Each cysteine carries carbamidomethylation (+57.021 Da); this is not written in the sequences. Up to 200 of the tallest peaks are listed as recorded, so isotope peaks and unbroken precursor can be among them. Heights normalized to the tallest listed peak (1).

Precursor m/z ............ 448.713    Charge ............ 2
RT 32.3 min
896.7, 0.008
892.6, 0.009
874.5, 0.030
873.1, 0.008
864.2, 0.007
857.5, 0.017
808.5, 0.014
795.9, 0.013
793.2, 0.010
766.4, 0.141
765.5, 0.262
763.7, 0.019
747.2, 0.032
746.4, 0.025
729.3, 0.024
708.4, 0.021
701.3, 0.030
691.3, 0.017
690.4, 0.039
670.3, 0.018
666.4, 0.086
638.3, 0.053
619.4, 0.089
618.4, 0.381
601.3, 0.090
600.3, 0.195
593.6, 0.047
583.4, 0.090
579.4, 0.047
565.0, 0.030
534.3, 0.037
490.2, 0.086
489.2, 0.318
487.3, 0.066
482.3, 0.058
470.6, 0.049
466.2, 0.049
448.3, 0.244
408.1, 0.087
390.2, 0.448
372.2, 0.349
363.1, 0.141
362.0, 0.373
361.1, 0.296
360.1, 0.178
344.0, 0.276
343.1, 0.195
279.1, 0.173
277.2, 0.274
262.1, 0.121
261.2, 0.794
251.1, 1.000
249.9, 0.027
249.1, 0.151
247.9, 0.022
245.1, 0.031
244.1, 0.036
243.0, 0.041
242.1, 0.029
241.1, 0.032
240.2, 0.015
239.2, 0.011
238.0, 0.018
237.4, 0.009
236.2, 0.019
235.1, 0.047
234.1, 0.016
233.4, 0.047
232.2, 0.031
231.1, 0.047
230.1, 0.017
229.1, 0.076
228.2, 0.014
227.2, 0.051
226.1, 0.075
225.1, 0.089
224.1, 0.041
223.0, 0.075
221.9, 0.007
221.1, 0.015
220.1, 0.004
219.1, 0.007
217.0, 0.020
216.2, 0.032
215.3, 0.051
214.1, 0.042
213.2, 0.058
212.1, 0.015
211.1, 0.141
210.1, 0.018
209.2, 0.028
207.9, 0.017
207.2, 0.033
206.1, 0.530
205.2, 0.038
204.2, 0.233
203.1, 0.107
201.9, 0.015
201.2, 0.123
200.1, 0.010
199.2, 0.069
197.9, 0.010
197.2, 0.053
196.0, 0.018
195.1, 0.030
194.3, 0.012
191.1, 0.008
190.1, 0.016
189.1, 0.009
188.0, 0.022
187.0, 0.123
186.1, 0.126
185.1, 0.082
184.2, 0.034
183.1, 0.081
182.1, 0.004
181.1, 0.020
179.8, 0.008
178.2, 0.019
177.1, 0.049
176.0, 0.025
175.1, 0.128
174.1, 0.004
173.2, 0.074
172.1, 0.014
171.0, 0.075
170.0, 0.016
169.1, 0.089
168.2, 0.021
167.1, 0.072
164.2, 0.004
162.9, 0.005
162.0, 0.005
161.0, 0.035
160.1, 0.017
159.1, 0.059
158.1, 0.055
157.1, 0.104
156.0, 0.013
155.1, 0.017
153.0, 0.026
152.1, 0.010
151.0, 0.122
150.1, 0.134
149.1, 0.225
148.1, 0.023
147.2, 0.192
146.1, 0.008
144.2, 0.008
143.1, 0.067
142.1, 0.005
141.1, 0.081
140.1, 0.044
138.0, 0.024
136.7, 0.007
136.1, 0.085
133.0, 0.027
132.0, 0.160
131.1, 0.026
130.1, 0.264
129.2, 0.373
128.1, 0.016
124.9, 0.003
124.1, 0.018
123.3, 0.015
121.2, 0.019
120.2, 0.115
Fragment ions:
m/z 147.2: y1 +K
m/z 204.2: y2 +G
m/z 261.2: y3 +G
m/z 390.2: y4 +E
m/z 489.2: y5 +V
m/z 618.4: y6 +E
m/z 765.5: y7 +F
m/z 279.1: b2 +MF
m/z 408.1: b3 +E
m/z 129.2: y1-H2O
m/z 186.1: y2-H2O
m/z 600.3: y6-H2O
m/z 251.1: a2
m/z 120.2: immonium F
m/z 490.2: y5 M+1
m/z 601.3: y6-H2O M+1
m/z 619.4: y6 M+1
m/z 766.4: y7 M+1
Candidate: MFEVEGGK (confident)
PTMs: none | Molecular formula: C39H61N9O13S | Calculated monoisotopic mass: 895.4110 Da | Intensity explained: 37% | Protein: Short-chain dehydrogenase/reductase SDR (MSMEI_5838, I7GF94) | Taxon: Mycolicibacterium smegmatis | Precursor neutral mass: 895.411 Da

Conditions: Sample organism: Mycolicibacterium smegmatis. Cells grown in 7H9 to OD600 0.8, lysed by lysozyme, bead-beating and sonication; proteins run briefly on SDS-PAGE, in-gel trypsin digestion; nanoLC on Orbitrap Fusion, HCD, label-free. Proteins were digested with trypsin. Acquisition was done on Orbitrap Fusion. The fragment scans are low resolution (about ±0.5 m/z).